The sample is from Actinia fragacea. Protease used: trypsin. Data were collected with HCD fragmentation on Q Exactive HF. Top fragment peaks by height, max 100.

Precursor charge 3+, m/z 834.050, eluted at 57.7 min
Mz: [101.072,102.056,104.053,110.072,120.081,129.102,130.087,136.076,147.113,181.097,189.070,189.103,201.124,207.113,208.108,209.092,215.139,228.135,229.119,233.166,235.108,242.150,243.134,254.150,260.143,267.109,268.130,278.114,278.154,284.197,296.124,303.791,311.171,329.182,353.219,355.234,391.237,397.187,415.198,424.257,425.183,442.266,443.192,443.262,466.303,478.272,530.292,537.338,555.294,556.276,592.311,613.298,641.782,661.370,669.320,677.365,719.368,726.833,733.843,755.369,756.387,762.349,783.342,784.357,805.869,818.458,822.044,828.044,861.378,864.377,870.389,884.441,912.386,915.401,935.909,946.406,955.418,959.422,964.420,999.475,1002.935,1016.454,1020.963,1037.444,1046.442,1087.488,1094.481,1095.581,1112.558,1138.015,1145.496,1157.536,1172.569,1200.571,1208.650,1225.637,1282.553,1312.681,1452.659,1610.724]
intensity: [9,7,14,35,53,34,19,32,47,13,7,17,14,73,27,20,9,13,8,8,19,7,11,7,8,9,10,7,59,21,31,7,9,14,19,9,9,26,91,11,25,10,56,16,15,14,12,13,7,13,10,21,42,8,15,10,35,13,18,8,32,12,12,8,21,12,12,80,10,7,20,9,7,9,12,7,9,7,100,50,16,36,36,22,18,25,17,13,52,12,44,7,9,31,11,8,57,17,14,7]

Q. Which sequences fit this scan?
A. QPSFLGMESAGIHETC[Carbamidomethyl]YNSIMK
Probability: 99%

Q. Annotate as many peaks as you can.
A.
a1	101.072
immonium E	102.056
immonium M	104.053
immonium H	110.072
immonium F	120.081
y1-18	129.102
y1-17	130.087
immonium Y	136.076
y1	147.113
internal GM	189.070
internal SI	201.124
internal SF-28	207.113
b2-18	208.108
b2-17	209.092
internal SF	235.108
internal AGI	242.150
y2-18	260.143
internal HE	267.109
internal YN	278.114
y2	278.154
b3-17	296.124
internal SAGI	329.182
y3	391.237
b4-17	443.192
y4	478.272
b5-18	555.294
b5-17	556.276
y5	592.311
b6-17	613.298
y10^2	641.782
b13-18^2	669.320
y12^2	726.833
b14-18^2	733.843
y6	755.369
y13^2	762.349
b15-18^2	784.357
y14^2	805.869
prec-18^3	828.044
y15-18^2	861.378
b16-18^2	864.377
y15^2	870.389
y7	915.401
y16^2	935.909
b17-17^2	946.406
y17-18^2	955.418
b9-18	959.422
y17^2	964.420
b18-18^2	1002.935
y8	1016.454
y18^2	1020.963
b19-18^2	1046.442
b11-18	1087.488
y20^2	1138.015
y9	1145.496
b12-18	1200.571
y10	1282.553
y12	1452.659
y14	1610.724

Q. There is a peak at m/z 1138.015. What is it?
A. The annotation at m/z 1138.015 is y20^2, which stands for the last 20 residues (SFLGMESAGIHETCYNSIMK), charge 2+.

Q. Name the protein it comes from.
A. Actin, cytoplasmic-like (LOC116301916, A0A6P8IJM9, Actinia tenebrosa), residues 264 to 285.

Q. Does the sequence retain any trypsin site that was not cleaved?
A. Count: 0.

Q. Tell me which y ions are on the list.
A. y1, y2, y3, y4, y5, y6, y7, y8, y9, y10, y12, y13, y14, y15, y16, y17, y18 and y20.